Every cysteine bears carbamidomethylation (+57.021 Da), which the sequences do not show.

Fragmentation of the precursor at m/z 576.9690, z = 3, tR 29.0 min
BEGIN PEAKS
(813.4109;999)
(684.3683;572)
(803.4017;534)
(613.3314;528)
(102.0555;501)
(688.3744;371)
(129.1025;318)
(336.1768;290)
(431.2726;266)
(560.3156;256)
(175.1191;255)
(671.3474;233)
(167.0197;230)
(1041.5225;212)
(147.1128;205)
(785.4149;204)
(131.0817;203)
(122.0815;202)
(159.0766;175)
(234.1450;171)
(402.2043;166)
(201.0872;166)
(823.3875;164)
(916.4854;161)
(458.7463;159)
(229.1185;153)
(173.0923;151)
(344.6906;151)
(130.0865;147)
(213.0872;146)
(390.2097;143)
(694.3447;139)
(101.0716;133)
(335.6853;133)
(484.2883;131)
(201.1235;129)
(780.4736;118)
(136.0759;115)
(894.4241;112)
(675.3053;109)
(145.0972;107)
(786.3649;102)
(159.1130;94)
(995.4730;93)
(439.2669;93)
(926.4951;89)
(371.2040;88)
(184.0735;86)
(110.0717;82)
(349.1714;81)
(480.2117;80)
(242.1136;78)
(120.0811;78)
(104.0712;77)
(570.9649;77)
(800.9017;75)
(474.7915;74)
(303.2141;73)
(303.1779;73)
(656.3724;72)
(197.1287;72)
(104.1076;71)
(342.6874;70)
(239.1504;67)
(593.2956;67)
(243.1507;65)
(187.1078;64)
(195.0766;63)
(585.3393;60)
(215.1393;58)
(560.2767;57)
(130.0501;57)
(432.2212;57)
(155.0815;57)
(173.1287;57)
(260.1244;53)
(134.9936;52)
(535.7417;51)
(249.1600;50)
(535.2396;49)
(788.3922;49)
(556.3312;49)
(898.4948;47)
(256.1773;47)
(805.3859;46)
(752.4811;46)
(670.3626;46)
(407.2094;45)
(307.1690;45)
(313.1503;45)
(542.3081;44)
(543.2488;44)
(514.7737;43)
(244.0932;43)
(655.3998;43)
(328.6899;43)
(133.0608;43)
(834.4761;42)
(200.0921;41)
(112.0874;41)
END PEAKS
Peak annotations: 101.07 Q immonium | 102.06 E immonium | 112.09 R-17 immonium | 120.08 b2-17^2 | 129.10 y1-18 | 130.09 y1-17 | 147.11 y1 | 173.09 internal-EA-28 | 201.09 internal-EA | 201.12 internal-DL-28 | 229.12 internal-DL | 239.15 b2-17 | 244.09 internal-DQ | 256.18 b2 | 303.21 y2 | 307.17 b5^2 | 335.69 y5-18^2 | 336.18 y5-17^2 | 342.69 b6^2 | 344.69 y5^2 | 371.20 b3 | 402.20 y6^2 | 407.21 b7^2 | 431.27 y3 | 458.75 y7^2 | 484.29 b4 | 542.31 y4-18 | 560.32 y4 | 570.96 p-18^3 | 585.34 a5 | 613.33 b5 | 656.37 a6 | 670.36 y5-18 | 671.35 y5-17 | 684.37 b6 | 688.37 y5 | 785.41 a7 | 803.40 y6 | 813.41 b7 | 898.49 a8 | 916.49 y7 | 926.50 b8 | 1041.52 b9
ID: VRDLEAELDQEQRK - firm
Mods: none | Elemental formula: C71H121N23O27 | Calculated monoisotopic mass: 1727.8802 Da | Error: +2.9 ppm | Matched intensity: 62% | Backbone bonds with an ion: 12 of 13 | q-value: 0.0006 | Order not fixed by the main ion series: V1-R2

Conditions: Organism: Macrostomum lignano. Recorded for this sample: strain: DV1. Enzymatic digestion was performed using trypsin. Fragmentation: HCD; instrument: Q Exactive.